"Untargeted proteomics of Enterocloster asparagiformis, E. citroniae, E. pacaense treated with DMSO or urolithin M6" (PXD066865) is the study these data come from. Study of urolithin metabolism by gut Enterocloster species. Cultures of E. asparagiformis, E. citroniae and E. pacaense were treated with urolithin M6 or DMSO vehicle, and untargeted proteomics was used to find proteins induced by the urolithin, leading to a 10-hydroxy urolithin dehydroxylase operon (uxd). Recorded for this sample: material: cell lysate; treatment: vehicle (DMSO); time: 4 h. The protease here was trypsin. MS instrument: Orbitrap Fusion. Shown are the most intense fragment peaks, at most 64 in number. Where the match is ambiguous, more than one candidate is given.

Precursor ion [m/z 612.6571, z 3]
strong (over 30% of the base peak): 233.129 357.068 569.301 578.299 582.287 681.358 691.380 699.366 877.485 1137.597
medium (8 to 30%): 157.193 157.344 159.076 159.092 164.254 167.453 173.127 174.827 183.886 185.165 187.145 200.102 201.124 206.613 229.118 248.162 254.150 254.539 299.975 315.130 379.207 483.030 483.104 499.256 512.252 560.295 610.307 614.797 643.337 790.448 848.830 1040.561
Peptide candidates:
* AGADIATVPYSVLAQMTK [0.99]
Chemical formula: C81H134N20O26S
Calculated monoisotopic mass: 1834.9499 Da
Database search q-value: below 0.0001
Organism: Enterocloster citroniae
Explained peaks: y2 (248.162) | y3 (379.207) | y5 (578.299) | y6 (691.380) | y7 (790.448) | y8 (877.485) | y9 (1040.561) | y10 (1137.597) | y10 2+ (569.301) | b3 (200.102) | b4 (315.130) | b6 (499.256) | b8 (699.366) | y5-H2O (560.295) | b7-H2O (582.287) | b8-H2O (681.358) | internal-TV-CO (173.127) | internal-TV (201.124) | internal-DI (229.118)